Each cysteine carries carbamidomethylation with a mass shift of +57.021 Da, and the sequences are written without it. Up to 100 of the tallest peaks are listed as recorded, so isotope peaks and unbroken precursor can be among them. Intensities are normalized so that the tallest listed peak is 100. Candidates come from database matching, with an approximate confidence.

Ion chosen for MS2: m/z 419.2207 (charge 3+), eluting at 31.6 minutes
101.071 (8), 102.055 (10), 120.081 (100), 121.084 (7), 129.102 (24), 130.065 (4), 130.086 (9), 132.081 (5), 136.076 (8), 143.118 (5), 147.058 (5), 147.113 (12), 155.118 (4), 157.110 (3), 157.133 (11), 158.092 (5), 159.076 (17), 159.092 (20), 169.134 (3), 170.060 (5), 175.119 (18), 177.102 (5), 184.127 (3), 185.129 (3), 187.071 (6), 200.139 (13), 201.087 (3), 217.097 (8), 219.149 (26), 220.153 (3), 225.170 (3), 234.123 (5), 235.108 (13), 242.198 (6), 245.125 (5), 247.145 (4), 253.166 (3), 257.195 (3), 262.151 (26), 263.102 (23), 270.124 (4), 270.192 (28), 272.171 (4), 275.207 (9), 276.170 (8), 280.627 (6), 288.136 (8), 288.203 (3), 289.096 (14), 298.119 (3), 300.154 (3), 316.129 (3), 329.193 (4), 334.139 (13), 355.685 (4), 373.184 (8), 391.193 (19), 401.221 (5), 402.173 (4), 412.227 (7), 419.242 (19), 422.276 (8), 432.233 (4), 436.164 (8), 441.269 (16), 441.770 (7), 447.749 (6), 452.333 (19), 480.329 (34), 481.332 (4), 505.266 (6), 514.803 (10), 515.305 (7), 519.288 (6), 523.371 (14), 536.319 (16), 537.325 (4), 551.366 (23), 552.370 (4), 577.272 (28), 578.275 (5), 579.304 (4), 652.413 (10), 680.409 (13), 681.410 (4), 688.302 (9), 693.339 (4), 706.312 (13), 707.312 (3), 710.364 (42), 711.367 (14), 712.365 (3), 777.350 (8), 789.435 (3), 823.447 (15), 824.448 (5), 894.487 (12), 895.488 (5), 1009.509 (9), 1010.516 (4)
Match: no peptide assigned

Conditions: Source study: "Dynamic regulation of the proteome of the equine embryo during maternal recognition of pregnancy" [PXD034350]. Organism: Equus caballus. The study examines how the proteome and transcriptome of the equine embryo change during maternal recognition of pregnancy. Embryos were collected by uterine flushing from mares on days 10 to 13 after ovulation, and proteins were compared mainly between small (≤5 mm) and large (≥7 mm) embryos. The sample: material: embryo (conceptus). The proteins were cleaved with trypsin. Fragmentation was carried out by HCD, with Q Exactive HF as the instrument.